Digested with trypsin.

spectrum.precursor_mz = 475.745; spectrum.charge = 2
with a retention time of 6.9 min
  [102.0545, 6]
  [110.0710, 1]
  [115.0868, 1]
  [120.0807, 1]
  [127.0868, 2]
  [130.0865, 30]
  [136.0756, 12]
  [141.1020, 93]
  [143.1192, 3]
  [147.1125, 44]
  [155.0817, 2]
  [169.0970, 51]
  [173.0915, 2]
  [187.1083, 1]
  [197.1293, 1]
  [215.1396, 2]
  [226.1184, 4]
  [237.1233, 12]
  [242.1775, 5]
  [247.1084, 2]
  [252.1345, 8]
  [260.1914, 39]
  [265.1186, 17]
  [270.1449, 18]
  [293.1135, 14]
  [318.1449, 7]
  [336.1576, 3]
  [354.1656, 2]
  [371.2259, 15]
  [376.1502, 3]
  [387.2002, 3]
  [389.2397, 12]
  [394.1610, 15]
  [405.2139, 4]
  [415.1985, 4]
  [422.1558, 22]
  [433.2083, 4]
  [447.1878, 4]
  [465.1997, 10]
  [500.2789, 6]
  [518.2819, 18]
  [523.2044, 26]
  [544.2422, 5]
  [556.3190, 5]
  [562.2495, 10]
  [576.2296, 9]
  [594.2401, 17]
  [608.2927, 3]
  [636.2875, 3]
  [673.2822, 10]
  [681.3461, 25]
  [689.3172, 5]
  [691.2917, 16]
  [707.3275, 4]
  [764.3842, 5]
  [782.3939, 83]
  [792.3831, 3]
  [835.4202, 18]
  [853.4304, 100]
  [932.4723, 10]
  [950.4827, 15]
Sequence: PATYEEIK (near certain)
Mods: none; Elemental formula: C43H67N9O15; Intensity explained: 84%; Cleavages seen: 7 of 7
Fragment annotation: {"y1": 147.1125, "y3": 389.2397, "y4": 518.2819, "y5": 681.3461, "y6": 782.3939, "y7": 853.4304, "b2": 169.0970, "b3": 270.1449, "b4": 433.2083, "b5": 562.2495, "b6": 691.2917, "y1-NH3": 130.0865, "y3-H2O": 371.2259, "y6-H2O": 764.3842, "y7-H2O": 835.4202, "b3-H2O": 252.1345, "b4-H2O": 415.1985, "b5-H2O": 544.2422, "b6-H2O": 673.2822, "a2": 141.1020, "a4": 405.2139, "precursor": 950.4827, "internal-AT-H2O": 155.0817, "internal-AT": 173.0915, "internal-TY-CO": 237.1233, "internal-TY-H2O": 247.1084, "internal-TY": 265.1186, "internal-YE": 293.1135, "internal-ATY-H2O": 318.1449, "internal-ATY": 336.1576, "internal-TYE-H2O": 376.1502, "internal-TYE": 394.1610, "internal-YEE": 422.1558, "internal-ATYE": 465.1997, "internal-TYEE": 523.2044, "imm E": 102.0545, "imm Y": 136.0756}